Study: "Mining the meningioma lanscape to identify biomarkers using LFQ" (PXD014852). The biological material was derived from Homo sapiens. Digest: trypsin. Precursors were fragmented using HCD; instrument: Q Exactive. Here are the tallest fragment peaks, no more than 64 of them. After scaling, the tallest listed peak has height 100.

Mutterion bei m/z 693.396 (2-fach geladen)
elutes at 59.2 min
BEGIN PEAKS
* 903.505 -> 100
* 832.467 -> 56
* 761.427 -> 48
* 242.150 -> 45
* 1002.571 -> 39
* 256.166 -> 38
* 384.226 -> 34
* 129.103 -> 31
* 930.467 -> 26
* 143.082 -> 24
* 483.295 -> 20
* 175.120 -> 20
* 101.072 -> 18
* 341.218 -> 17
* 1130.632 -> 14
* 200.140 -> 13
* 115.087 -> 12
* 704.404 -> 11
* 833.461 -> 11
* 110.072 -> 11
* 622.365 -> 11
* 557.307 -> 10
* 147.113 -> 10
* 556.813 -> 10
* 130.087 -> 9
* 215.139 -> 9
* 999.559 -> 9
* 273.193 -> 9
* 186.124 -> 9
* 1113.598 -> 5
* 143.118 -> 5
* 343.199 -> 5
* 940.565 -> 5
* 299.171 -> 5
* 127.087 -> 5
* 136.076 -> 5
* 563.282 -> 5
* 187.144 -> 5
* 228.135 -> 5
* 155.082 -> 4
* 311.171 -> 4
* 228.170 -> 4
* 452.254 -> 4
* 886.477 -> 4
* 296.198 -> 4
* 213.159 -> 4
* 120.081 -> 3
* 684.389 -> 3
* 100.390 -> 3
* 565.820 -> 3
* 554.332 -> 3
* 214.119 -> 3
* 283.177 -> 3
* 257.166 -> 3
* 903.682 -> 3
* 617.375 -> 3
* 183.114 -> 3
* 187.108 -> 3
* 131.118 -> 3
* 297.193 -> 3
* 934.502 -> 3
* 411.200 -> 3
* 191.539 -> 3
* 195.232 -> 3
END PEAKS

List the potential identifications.
(carb)-VIQVAAGSSNLKR
Assignment confidence: fairly high, 85%

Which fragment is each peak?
{"175.120": "y1", "617.375": "y5", "704.404": "y6", "761.427": "y7", "832.467": "y8", "903.505": "y9", "452.254": "y9++", "1002.571": "y10", "1130.632": "y11", "565.820": "y11++", "622.365": "y12++", "143.082": "b1", "256.166": "b2", "384.226": "b3", "483.295": "b4", "554.332": "b5", "886.477": "y9-NH3", "1113.598": "y11-NH3", "556.813": "y11-H2O++", "557.307": "y11-NH3++", "115.087": "a1", "228.170": "a2", "684.389": "p-H2O++", "200.140": "int. QV-CO", "228.135": "int. QV", "242.150": "int. IQ", "299.171": "int. QVA", "341.218": "int. IQV", "101.072": "imm Q"}

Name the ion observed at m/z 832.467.
m/z 832.467 is assigned as y8, that is, the last 8 residues (AGSSNLKR), charge 1+.

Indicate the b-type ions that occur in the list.
b1, b2, b3, b4 and b5.

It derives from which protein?
Aldehyde dehydrogenase, mitochondrial (ALDH2, P05091), residues 269 to 281.